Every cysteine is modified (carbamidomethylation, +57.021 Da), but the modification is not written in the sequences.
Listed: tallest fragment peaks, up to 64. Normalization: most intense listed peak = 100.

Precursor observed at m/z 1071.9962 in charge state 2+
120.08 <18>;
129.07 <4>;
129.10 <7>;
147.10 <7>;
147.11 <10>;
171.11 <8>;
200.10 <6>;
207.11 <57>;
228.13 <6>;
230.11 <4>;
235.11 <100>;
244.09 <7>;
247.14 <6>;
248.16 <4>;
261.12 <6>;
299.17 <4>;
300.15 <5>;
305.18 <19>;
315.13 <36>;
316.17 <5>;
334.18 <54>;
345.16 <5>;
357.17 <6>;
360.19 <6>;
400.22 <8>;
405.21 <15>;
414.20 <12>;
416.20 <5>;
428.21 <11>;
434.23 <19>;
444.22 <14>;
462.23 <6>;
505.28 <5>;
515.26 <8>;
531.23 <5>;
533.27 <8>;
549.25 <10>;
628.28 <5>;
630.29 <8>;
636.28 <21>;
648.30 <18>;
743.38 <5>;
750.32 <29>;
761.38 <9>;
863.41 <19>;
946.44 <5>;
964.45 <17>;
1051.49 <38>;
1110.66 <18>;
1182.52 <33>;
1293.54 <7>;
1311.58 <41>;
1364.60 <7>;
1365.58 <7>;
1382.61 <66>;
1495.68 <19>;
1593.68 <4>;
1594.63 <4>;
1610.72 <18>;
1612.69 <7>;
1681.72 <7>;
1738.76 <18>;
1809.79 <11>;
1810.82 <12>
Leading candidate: SFVAGADIAEMSTLNSDEGTK [0.99]
Modified residues: none; Elemental formula: C89H143N23O36S; Monoisotopic mass: 2141.9787 Da; Precursor mass error: -0.4 ppm; Bonds covered: 19 of 20; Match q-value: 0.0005; Measured neutral mass: 2141.978 Da
Marked peaks:
147.11  y1
248.16  y2
305.18  y3
434.23  y4
549.25  y5
636.28  y6
750.32  y7
863.41  y8
964.45  y9
1051.49  y10
1182.52  y11
1311.58  y12
1382.61  y13
1495.68  y14
1610.72  y15
1738.76  y17
1809.79  y18
235.11  b2
334.18  b3
405.21  b4
462.23  b5
533.27  b6
648.30  b7
761.38  b8
129.10  y1-18
946.44  y9-18
1293.54  y12-18
1364.60  y13-18
1365.58  y13-17
1593.68  y15-17
316.17  b3-18
444.22  b5-18
515.26  b6-18
630.29  b7-18
743.38  b8-18
207.11  a2
505.28  a6
129.07  int. AG
171.11  int. VA
200.10  int. AGA
228.13  int. LN
244.09  int. GAD
247.14  int. FV
299.17  int. VAGA
300.15  int. ADI
315.13  int. AGAD
357.17  int. GADI
120.08  immonium F

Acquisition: Digestion: trypsin. These are HCD spectra acquired on Q Exactive HF.